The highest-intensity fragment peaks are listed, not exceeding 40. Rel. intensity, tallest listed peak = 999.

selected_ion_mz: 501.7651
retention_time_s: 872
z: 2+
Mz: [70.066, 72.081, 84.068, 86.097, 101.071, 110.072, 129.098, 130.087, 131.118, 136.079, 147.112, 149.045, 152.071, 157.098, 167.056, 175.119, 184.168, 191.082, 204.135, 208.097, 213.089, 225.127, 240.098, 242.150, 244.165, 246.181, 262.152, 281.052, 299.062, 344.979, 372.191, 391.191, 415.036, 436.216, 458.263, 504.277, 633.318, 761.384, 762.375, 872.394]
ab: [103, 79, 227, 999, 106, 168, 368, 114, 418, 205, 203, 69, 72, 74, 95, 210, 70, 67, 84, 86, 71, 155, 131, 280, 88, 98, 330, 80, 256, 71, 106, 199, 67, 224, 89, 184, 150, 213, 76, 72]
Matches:
#1 LQQEIESR, probability 0.99
PTMs: none | Share of listed intensity explained: 47% | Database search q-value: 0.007 | Source protein: Immunoglobulin A1 protease (iga, Q97QP7) | Order taken from the database: L1-Q2
Ions assigned:
m/z 86.10: imm(L/I)
m/z 101.07: imm(Q)
m/z 175.12: y1+
m/z 225.13: b2-NH3+
m/z 242.15: b2+
m/z 262.15: y2+
m/z 372.19: y6-H2O++
m/z 391.19: y3+
m/z 436.22: y7-H2O++
m/z 504.28: y4+
m/z 633.32: y5+
m/z 761.38: y6+

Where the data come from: Organisms in this study: Streptococcus pneumoniae TIGR4 and Streptococcus pneumoniae D39. Experimental condition: strain: TIGR4; genotype: wild type; material: cell lysate; extract: size-exclusion fractions 4-5, >10 kDa, SDS-PAGE band. The enzyme used for digestion was trypsin. Tandem mass spectra were obtained on Q Exactive HF.